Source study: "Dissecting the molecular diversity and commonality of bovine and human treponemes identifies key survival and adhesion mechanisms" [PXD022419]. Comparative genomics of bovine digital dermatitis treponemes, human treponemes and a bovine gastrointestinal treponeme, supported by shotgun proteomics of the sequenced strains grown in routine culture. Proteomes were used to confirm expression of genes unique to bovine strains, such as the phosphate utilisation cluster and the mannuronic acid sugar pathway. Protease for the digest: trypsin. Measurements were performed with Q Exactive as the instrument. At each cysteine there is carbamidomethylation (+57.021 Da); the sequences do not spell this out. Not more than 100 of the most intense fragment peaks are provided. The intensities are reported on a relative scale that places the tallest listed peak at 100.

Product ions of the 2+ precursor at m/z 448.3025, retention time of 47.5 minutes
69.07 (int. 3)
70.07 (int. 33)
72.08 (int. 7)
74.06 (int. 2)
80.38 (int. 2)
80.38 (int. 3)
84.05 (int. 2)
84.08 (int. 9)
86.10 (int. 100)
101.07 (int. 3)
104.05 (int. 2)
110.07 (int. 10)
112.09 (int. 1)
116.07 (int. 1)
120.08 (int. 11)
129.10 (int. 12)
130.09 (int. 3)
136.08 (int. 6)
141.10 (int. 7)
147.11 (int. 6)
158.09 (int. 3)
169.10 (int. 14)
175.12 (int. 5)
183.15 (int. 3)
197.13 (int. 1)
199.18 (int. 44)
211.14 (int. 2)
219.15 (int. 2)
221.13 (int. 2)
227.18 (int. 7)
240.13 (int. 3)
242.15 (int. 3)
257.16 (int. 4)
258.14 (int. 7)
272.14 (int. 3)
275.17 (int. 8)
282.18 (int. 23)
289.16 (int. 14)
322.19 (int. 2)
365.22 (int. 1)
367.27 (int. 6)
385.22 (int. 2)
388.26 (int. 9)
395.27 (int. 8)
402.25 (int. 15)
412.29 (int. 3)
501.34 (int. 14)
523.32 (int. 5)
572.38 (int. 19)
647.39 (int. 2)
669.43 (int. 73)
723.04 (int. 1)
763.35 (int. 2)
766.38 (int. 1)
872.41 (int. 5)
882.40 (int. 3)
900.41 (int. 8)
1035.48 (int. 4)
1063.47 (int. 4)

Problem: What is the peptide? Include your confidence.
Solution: LIPALLQK
Match confidence: 99%

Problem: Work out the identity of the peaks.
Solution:
- y1, 147.11
- y2, 275.17
- y3, 388.26
- y4, 501.34
- y5, 572.38
- y6, 669.43
- b2, 227.18
- b4, 395.27
- y1-18, 129.10
- y1-17, 130.09
- y2-18, 257.16
- y2-17, 258.14
- a2, 199.18
- a4, 367.27
- int PA-28, 141.10
- int PA, 169.10
- int IP-28, 183.15
- int IP, 211.14
- int LQ, 242.15
- int IPA, 282.18
- int PALLQ, 523.32
- immonium P, 70.07
- immonium Q-17, 84.05
- immonium K-17, 84.08
- immonium L/I, 86.10
- immonium Q, 101.07
Looks chimeric with: KECPFTHYPLILGGR (4+), giving y1 175.12, y3 289.16, y4 402.25, b6 763.35, b7 900.41, b8 1063.47